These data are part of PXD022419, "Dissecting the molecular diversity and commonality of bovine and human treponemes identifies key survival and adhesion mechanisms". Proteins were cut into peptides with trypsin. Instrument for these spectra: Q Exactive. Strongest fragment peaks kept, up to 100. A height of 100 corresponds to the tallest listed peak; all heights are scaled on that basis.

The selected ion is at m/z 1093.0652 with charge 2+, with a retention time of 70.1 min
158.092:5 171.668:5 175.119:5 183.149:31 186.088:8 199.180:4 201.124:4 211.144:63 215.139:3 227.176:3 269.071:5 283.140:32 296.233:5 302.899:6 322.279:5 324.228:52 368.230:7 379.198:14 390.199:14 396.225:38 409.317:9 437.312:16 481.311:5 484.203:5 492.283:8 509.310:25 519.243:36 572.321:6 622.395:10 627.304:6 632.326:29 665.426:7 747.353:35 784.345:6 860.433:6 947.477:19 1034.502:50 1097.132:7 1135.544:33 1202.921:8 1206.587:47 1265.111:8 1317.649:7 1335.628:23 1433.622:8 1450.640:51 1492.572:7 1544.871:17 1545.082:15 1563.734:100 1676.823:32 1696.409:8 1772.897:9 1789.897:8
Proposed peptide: NAPIIILDEATSSIDIENEK (99%)
Modifications: none | Chemical formula: C94H157N23O36 | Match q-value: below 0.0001 | Source protein: ABC transporter ATP-binding protein (FUT82_14285, A0A0B7GS33) | Protein positions: 490-509 | Residues whose order the peaks leave open: N1-A2, N18-K20
Peak identities: 1563.73 y14, 211.14 PI internal, 324.23 PII internal, 1450.64 y13, 1034.50 y9, 1206.59 y11, 396.23 b4, 519.24 y4, 747.35 y6, 1135.54 y10, 1676.82 y15, 283.14 b3, 183.15 PI-28 internal, 632.33 y5, 509.31 b5, 1335.63 y12, 947.48 y8, 437.31 PIII internal, 390.20 y3, 379.20 b4-17, 622.40 b6, 1772.90 y16-17, 1789.90 y16, 1433.62 y13-17, 186.09 b2, 492.28 b5-17, 665.43 PIIILD internal, 368.23 a4, 860.43 y7, 481.31 a5, 158.09 a2, 199.18 II-28 internal, 201.12 SI internal, 227.18 II internal